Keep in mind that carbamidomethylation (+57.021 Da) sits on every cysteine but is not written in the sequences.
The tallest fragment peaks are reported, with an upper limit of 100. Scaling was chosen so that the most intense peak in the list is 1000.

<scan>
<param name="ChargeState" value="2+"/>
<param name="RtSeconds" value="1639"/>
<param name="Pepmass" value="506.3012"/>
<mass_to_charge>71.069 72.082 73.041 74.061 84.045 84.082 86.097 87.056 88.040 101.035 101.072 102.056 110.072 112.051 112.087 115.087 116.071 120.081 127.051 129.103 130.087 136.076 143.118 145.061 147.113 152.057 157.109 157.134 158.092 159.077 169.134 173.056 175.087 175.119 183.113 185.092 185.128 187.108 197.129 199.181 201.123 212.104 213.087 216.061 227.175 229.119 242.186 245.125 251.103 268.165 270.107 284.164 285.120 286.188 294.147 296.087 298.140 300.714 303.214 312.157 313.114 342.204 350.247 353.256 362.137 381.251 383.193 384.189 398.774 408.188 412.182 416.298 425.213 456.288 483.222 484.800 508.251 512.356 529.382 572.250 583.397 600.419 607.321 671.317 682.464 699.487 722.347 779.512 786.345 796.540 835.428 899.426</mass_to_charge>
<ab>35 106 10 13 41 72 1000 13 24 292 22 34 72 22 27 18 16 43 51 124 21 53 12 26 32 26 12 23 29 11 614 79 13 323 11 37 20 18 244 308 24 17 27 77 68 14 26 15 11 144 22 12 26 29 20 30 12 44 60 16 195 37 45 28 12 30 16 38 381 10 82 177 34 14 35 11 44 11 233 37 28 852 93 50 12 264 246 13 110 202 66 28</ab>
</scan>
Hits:
1) [+43.0058]-GDPVAILKR: 99%
Elemental formula: C44H78N14O13
Monoisotopic mass: 1010.5873 Da
Error: +0.6 ppm
Bond coverage: 8 of 8
Annotation: 86.097 = immonium L/I, 600.419 = y5, 169.134 = int PV-CO, 398.774 = y7++, 175.119 = y1, 199.181 = int IL-CO, 101.035 = b1, 699.487 = y6, 197.129 = int PV, 529.382 = y4, 796.540 = y7, 313.114 = b3, 416.298 = y3, 268.165 = int PVA, 72.082 = immonium V, 412.182 = b4, 216.061 = b2, 84.082 = immonium K-NH3, 227.175 = int IL, 303.214 = y2, 350.247 = y6++, 300.714 = y5++, 384.189 = a4, 185.092 = int DP-CO, 483.222 = b5, 381.251 = int PVAI, 286.188 = y2-NH3, 158.092 = y1-NH3, 583.397 = y5-NH3, 213.087 = int DP, 112.087 = immonium R-NH3, 242.186 = int LK, 285.120 = a3, 88.040 = immonium D, 157.134 = int AI-CO, 185.128 = int AI, 312.157 = int DPV, 383.193 = int DPVA, 456.288 = y8++, 779.512 = y7-NH3, 157.109 = y1-H2O, 682.464 = y6-NH3, 512.356 = y4-NH3, 73.041 = a1

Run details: The sample derives from Homo sapiens. Sample details: material: lung tissue; clinical group: lung squamous cell carcinoma tumor; method: label-free LC-MS/MS, Q Exactive, basic reversed-phase fractionation; fraction: bRPLC fraction 04. Digestion of the proteins employed trypsin. Which fragmentation method? HCD.